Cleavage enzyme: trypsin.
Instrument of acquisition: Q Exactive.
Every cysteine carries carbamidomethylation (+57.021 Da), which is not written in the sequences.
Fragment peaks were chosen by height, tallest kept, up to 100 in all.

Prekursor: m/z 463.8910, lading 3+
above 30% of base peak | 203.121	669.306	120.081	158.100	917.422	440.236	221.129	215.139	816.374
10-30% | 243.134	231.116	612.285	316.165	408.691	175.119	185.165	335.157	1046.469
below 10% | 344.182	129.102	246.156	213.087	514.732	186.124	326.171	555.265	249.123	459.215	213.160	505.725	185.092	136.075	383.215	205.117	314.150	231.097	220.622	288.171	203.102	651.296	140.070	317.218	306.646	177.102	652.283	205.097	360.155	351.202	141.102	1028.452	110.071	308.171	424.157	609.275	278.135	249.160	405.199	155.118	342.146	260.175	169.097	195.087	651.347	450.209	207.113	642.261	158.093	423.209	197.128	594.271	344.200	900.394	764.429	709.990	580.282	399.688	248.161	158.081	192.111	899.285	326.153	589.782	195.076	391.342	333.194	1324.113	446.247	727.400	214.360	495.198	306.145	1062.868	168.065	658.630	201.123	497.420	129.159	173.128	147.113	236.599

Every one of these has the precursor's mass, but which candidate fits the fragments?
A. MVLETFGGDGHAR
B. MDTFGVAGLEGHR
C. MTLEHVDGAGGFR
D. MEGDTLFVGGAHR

Answer A: MVLETFGGDGHAR. Per candidate, the matched b and y ions number 20 for A, 2 for B, 3 for C and 5 for D.

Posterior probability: 99%
Matched peaks:
- 175.12: y1
- 246.16: y2
- 383.22: y3
- 192.11: y3^2
- 440.24: y4
- 220.62: y4^2
- 555.27: y5
- 278.14: y5^2
- 612.29: y6
- 306.65: y6^2
- 669.31: y7
- 335.16: y7^2
- 816.37: y8
- 408.69: y8^2
- 917.42: y9
- 459.22: y9^2
- 1046.47: y10
- 580.28: y11^2
- 231.12: b2
- 344.20: b3
- 158.09: y1-17
- 423.21: y4-17
- 594.27: y6-18
- 651.30: y7-18
- 652.28: y7-17
- 326.15: y7-18^2
- 399.69: y8-18^2
- 900.39: y9-17
- 450.21: y9-18^2
- 1028.45: y10-18
- 514.73: y10-18^2
- 203.12: a2
- 177.10: internal-FG-28
- 185.17: internal-VL-28
- 195.09: internal-GH
- 203.10: internal-ET-28
- 205.10: internal-FG
- 213.09: internal-ET-18
- 213.16: internal-VL
- 215.14: internal-LE-28
- 221.13: internal-TF-28
- 231.10: internal-ET
- 243.13: internal-LE
- 249.12: internal-TF
- 306.15: internal-TFG
- 326.17: internal-LET-18
- 344.18: internal-LET
- 110.07: H immonium
- 120.08: F immonium